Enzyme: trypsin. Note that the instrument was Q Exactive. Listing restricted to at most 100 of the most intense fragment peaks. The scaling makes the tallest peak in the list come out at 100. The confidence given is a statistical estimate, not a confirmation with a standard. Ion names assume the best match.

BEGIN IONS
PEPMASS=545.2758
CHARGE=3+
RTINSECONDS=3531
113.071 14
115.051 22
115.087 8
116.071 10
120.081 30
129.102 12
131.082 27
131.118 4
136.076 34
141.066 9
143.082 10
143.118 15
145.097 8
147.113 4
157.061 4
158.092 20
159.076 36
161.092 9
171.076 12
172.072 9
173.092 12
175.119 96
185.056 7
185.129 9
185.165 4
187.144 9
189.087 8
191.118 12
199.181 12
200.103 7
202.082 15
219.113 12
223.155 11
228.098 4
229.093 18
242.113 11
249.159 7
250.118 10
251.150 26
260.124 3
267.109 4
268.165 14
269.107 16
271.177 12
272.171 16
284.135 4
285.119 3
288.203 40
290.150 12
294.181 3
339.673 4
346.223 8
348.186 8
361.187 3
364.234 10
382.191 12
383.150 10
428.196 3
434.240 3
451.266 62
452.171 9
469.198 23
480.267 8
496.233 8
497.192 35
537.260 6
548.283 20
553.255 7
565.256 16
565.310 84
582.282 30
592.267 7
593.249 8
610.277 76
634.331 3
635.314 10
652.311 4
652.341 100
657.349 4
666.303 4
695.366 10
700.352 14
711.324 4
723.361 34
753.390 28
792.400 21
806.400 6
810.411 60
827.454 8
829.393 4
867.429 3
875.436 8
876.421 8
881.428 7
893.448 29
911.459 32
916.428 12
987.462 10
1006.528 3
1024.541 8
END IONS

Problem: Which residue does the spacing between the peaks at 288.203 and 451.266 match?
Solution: For a gap of 163.063, the match is tyrosine (Y), with residue mass 163.063.

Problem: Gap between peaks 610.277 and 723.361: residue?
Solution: For a gap of 113.084, the match is leucine or isoleucine (L/I), with residue mass 113.084.

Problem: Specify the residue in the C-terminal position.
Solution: The residue is arginine (R).

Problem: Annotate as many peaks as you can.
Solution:
175.119: y1 +R
288.203: y2 +L
451.266: y3 +Y
565.310: y4 +N
652.341: y5 +S
753.390: y6 +T
810.411: y7 +G
911.459: y8 +T
1024.541: y9 +I
115.051: b2 +GG
229.093: b3 +N
497.192: b5 +MH
610.277: b6 +L
723.361: b7 +I
881.428: b9 +TG
158.092: y1-17
271.177: y2-17
434.240: y3-17
548.283: y4-17
634.331: y5-18
635.314: y5-17
792.400: y7-18
893.448: y8-18
1006.528: y9-18
592.267: b6-18
593.249: b6-17
806.400: b8-18
469.198: a5
582.282: a6
695.366: a7
131.082: internal-TG-28
141.066: internal-TG-18
159.076: internal-TG
161.092: internal-TS-28
171.076: internal-TS-18
172.072: internal-GN
189.087: internal-TS
202.082: internal-SN
223.155: internal-HL-28
242.113: internal-TGT-18
251.150: internal-HL
260.124: internal-TGT
269.107: internal-MH
364.234: internal-HLI
382.191: internal-MHL
383.150: internal-NMH
496.233: internal-NMHL
136.076: Imm-Y

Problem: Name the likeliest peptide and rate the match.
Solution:
- GGNMHLITGTSNYLR (confidence 99%)

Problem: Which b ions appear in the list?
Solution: b2, b3, b5, b6, b7 and b9.

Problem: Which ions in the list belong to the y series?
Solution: y1, y2, y3, y4, y5, y6, y7, y8 and y9.